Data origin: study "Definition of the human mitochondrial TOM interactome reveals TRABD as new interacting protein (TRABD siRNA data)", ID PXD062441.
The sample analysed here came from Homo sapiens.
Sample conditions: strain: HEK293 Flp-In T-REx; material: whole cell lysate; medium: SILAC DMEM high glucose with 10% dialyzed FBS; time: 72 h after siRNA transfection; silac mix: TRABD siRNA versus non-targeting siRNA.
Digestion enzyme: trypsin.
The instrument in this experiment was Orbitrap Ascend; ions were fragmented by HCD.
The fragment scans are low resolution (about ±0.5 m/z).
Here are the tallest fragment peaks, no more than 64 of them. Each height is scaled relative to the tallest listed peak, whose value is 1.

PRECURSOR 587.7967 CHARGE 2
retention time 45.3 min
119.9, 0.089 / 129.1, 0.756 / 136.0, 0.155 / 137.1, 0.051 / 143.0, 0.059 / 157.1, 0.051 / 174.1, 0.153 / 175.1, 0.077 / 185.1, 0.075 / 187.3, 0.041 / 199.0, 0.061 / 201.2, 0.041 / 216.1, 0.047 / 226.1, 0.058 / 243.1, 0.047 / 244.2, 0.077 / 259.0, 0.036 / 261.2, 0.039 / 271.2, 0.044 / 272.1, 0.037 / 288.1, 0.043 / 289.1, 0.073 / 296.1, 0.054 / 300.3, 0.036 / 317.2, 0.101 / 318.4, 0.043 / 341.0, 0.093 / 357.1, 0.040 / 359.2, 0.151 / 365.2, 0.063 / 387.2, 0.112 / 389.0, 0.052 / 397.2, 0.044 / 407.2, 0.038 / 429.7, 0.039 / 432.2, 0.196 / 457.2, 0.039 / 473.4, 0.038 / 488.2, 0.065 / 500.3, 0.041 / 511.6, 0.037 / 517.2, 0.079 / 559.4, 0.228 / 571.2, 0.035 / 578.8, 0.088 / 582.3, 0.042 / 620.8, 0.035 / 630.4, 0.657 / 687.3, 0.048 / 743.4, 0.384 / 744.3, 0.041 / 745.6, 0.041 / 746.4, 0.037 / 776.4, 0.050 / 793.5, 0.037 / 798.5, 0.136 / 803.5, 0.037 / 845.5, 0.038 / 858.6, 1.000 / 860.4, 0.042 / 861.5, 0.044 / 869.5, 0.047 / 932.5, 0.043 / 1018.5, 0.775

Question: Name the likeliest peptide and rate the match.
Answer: [+57.0215]-VC[+57.0215]DIAAELAR [fairly confident, 85%]

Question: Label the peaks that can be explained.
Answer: [(175.1, "y1 +R"), (359.2, "y3 +LA"), (488.2, "y4 +E"), (559.4, "y5 +A"), (630.4, "y6 +A"), (743.4, "y7 +I"), (858.6, "y8 +D"), (429.7, "y8(2+)"), (1018.5, "y9 +C[+57.0215]"), (317.2, "b2 +[+57.0215]-VC[+57.0215]"), (432.2, "b3 +D"), (687.3, "b6 +IAA"), (798.5, "b7-H2O"), (129.1, "a1"), (289.1, "a2"), (517.2, "a4"), (578.8, "parent-H2O(2+)"), (744.3, "y7+i")]

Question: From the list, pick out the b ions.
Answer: b2, b3 and b6.